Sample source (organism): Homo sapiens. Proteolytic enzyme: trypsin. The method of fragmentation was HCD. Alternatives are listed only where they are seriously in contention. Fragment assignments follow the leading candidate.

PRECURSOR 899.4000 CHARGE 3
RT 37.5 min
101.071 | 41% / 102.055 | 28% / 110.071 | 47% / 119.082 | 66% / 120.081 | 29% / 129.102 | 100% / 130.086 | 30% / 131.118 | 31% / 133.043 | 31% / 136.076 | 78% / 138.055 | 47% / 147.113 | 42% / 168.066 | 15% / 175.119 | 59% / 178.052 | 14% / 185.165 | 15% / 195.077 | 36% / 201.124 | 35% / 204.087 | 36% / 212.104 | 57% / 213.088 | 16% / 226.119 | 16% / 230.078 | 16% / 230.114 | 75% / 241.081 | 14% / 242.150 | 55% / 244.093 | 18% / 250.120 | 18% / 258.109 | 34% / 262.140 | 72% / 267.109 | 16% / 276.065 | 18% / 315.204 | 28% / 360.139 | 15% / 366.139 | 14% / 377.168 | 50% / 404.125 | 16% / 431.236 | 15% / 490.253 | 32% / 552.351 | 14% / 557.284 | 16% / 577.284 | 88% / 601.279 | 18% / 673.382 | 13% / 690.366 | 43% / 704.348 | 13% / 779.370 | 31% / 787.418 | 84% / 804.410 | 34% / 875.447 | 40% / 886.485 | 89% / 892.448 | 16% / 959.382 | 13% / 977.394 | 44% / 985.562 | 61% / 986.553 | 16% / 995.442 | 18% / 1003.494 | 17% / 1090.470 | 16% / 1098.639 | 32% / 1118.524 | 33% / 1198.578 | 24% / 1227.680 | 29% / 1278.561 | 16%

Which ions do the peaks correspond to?
y1 +K (147.113) | y2 +D (262.140) | y3 +D (377.168) | y4 +L (490.253) | y5 +S (577.284) | y6 +L (690.366) | y7 +N (804.410) | y8 +A (875.447) | y9 +Q (1003.494) | y10 +D (1118.524) | y11 +C(+57.02) (1278.561) | b3 +GDG (230.078) | b9 (977.394) | b10 +L (1090.470) | y1-18 (129.102) | y1-17 (130.086) | y3-17 (360.139) | b9-18 (959.382) | internal C(+57.02)DQ (404.125) | imm. Q (101.071) | imm. E (102.055) | imm. C(cam) (133.043)

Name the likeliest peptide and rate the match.
GDGM(+15.99)IDKDELQEAC(+57.02)DQANLSLDDK
Certainty: fairly confident, 90%

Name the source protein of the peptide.
EF-hand domain-containing family member B (EFHB, Q8N7U6), residues 577 to 600.